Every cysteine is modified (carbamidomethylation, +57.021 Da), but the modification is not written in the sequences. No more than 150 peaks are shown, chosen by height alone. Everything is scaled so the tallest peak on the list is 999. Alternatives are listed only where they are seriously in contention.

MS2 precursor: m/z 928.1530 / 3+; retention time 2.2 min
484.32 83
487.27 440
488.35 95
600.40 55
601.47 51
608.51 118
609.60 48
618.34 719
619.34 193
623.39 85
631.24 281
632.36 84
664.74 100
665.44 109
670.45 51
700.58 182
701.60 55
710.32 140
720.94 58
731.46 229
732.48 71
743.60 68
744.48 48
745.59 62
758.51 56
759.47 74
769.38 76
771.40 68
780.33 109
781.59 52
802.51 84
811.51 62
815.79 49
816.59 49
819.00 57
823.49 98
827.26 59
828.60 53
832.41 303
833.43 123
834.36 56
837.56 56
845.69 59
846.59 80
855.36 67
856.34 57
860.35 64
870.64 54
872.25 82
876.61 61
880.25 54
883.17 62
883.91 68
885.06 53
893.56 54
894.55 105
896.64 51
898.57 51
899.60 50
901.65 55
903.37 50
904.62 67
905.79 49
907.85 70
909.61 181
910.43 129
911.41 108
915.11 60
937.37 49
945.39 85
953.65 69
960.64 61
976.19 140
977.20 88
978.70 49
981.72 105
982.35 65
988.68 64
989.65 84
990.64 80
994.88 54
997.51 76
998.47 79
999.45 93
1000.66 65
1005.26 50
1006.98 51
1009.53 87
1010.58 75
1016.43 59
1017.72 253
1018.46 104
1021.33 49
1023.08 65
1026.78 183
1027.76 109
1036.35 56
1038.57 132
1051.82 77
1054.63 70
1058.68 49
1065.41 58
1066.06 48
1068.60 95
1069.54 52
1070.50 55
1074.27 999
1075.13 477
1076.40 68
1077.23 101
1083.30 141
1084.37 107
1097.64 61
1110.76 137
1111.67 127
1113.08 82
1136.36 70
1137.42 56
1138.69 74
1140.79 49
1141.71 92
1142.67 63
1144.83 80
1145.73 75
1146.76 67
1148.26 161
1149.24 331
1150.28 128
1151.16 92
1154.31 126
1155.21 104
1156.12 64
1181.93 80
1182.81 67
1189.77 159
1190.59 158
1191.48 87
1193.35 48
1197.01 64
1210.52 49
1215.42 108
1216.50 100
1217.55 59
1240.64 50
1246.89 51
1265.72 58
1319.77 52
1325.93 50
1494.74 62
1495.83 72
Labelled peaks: 487.27 (y5); 618.34 (y6 +M); 731.46 (y7 +L); 832.41 (y8 +T); 945.39 (y9 +L); 484.32 (b5); 631.24 (b6 +F); 998.47 (b10); 1210.52 (b12 +VI); 976.19 (b19^2); 1026.78 (b20^2 +T); 1083.30 (b21^2 +L); 1240.64 (y12-H2O); 710.32 (b7-H2O); 1017.72 (b20-H2O^2); 1074.27 (b21-H2O^2); 488.35 (y5 M+1); 619.34 (y6 M+1); 632.36 (b6 M+1); 732.48 (y7 M+1); 833.43 (y8 M+1)
Interpretation: GEPAEFPVNGVIAGWIEALTLMPVGSK
Certainty: 90%
Next best: none close
Elemental formula: C128H200N30O37S | Theoretical neutral mass: 2781.4411 Da | Share of listed intensity explained: 31% | Backbone bonds with an ion: 9 of 26 | Precursor neutral mass: 2781.437 Da | Residues the ladder does not order: G1-E5, P7-G10, V11-I12, A13-A18, P23-K27

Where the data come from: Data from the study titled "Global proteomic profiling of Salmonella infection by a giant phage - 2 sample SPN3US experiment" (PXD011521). For digestion, trypsin was used. Acquired on LTQ Orbitrap Velos. Expect fragment mass errors of up to 0.5 m/z.